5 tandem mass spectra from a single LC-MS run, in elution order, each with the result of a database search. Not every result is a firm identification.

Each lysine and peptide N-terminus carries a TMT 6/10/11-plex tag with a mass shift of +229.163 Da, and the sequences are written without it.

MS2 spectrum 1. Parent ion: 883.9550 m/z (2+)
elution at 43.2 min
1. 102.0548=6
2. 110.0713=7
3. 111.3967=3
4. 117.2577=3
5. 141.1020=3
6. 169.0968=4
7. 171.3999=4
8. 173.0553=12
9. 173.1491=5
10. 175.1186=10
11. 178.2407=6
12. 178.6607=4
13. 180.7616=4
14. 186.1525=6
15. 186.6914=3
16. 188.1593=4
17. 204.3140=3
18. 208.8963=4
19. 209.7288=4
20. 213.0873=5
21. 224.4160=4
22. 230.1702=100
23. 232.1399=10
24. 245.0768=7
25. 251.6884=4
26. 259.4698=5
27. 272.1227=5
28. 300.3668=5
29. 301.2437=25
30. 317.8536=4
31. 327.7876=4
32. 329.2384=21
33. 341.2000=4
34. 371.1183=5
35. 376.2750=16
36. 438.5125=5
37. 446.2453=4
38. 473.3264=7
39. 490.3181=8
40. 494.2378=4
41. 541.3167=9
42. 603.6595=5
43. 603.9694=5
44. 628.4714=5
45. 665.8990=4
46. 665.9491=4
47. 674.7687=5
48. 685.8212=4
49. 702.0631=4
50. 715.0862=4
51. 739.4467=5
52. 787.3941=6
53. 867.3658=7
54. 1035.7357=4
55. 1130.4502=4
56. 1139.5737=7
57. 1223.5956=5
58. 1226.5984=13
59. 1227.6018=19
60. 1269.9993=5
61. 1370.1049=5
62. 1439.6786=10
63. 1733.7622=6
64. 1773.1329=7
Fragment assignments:
* 230.1702 = intact tag
* 301.2437 = a_1+
* 329.2384 = b_1+
* 1226.5984 = y_12+
* 232.1399 = y_2+
* 175.1186 = y_1+
* 541.3167 = b_3+
* 1139.5737 = y_11+
* 102.0548 = immonium E
* 787.3941 = y_7+
* 272.1227 = internal-SPS
Sequences that fit: {"VPDSPSPAPSLEEGR": "90%"}
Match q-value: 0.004
Precursor neutral mass: 1765.895 Da
Residues the ladder does not order: P2-D3, P5-A8, P9-E13

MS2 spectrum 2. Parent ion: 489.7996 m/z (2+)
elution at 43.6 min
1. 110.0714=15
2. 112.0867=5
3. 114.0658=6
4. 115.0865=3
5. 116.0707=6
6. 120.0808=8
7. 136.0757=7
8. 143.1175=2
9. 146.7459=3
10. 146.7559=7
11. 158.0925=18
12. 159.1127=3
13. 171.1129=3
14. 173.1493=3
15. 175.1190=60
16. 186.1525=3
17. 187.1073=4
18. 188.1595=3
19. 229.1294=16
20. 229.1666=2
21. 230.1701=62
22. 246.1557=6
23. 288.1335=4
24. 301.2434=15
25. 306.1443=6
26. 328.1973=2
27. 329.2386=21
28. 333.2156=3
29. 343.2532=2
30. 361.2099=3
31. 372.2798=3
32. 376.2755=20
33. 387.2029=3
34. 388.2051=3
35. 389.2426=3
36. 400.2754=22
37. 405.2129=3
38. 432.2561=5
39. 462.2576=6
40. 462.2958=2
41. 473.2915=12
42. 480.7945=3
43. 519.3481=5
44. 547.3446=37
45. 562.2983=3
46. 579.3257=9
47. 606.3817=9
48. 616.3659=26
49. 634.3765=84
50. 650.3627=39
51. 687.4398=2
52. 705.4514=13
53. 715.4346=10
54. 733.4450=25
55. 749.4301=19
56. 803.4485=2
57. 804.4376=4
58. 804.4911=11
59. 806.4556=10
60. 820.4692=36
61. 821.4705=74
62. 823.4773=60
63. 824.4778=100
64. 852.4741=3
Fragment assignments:
* 634.3765 = b_4+
* 230.1701 = intact tag
* 175.1190 = y_1+
* 650.3627 = y_6+
* 547.3446 = b_3+
* 616.3659 = b_4-H2O+
* 733.4450 = b_5+
* 400.2754 = b_2+
* 329.2386 = b_1+
* 158.0925 = y_1-NH3+
* 229.1294 = y_2-NH3+
* 301.2434 = a_1+
* 705.4514 = a_5+
* 715.4346 = b_5-H2O+
* 606.3817 = a_4+
* 579.3257 = y_5+
* 120.0808 = immonium F
* 246.1557 = y_2+
* 306.1443 = internal-AFS
* 112.0867 = immonium R-NH3
* 432.2561 = y_4+
* 519.3481 = a_3+
* 288.1335 = internal-AFS-H2O
* 187.1073 = internal-SV
* 171.1129 = internal-VA
* 405.2129 = internal-AFSV
* 562.2983 = y_5-NH3+
* 159.1127 = internal-SV-CO
* 480.7945 = precursor-H2O++
* 372.2798 = a_2+
* 328.1973 = y_3-NH3+
* 143.1175 = internal-VA-CO
Sequences that fit: {"VAFSVAR": "90%"}
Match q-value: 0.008
Precursor neutral mass: 977.585 Da
Residues the ladder does not order: none

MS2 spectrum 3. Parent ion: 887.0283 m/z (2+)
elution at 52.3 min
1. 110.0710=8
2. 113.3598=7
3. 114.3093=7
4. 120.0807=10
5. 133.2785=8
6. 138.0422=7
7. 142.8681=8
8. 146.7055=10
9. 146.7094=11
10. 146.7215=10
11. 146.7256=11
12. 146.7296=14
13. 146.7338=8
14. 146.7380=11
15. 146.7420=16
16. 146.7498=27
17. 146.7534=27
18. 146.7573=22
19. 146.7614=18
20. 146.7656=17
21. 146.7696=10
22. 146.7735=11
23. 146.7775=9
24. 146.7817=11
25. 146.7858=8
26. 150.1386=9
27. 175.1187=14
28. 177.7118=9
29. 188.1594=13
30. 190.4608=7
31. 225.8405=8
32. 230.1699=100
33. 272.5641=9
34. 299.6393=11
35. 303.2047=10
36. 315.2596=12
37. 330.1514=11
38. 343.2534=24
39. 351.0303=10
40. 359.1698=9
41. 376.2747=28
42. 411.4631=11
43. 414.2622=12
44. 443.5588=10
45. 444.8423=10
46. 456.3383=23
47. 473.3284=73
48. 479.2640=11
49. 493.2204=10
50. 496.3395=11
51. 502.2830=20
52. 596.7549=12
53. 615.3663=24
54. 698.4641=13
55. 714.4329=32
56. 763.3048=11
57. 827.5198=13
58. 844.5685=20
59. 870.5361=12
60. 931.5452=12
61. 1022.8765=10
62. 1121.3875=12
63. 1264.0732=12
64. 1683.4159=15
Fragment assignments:
* 230.1699 = intact tag
* 473.3284 = y_2+
* 714.4329 = b_6+
* 376.2747 = y_1+
* 615.3663 = b_5+
* 502.2830 = b_4+
* 827.5198 = b_7+
Sequences that fit: {"AGSGLVLSGSEIPK": "90%"}
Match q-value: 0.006
Precursor neutral mass: 1772.042 Da
Residues the ladder does not order: A1-G4, S8-I12

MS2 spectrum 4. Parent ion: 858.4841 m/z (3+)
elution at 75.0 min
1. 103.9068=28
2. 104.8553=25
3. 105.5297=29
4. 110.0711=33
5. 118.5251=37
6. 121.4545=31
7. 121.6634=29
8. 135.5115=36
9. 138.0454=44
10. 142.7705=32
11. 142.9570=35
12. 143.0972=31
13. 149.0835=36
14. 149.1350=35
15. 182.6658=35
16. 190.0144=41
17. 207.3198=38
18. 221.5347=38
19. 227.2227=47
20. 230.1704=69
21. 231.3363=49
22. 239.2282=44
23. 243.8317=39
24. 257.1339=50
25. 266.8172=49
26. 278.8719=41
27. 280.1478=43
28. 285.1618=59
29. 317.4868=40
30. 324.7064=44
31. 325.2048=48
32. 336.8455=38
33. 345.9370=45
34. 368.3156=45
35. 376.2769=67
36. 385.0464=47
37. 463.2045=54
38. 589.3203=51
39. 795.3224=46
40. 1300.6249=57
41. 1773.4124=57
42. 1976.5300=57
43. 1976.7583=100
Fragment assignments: no assignments
Sequences that fit: unknown
Precursor neutral mass: 2572.430 Da

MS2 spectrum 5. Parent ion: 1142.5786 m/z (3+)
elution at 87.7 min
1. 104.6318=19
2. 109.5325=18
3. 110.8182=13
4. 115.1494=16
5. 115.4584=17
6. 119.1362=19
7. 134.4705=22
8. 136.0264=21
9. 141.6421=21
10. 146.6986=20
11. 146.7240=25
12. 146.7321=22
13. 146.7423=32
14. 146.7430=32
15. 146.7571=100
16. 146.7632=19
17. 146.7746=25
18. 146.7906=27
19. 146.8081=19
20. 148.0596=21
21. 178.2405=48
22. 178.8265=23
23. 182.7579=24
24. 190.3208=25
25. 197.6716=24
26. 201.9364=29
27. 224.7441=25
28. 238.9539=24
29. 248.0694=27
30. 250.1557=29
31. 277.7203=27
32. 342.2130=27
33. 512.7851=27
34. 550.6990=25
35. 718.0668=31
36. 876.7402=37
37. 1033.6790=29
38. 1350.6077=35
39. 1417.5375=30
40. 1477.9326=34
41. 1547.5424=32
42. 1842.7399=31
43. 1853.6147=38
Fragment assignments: no assignments
Sequences that fit: unknown
Precursor neutral mass: 3424.714 Da

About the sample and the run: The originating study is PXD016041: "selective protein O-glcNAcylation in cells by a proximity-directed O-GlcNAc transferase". The sample was taken from Homo sapiens. The study tests whether fusing a nanobody (against GFP or the EPEA tag) to a truncated O-GlcNAc transferase, OGT(4), directs O-GlcNAc onto selected target proteins in human cells without broadly changing global O-GlcNAc levels. Chemical proteomics and glycoproteomics compare nanobody-OGT(4) with global O-GlcNAc elevation. The digesting enzyme was trypsin. These are HCD spectra acquired on LTQ Orbitrap.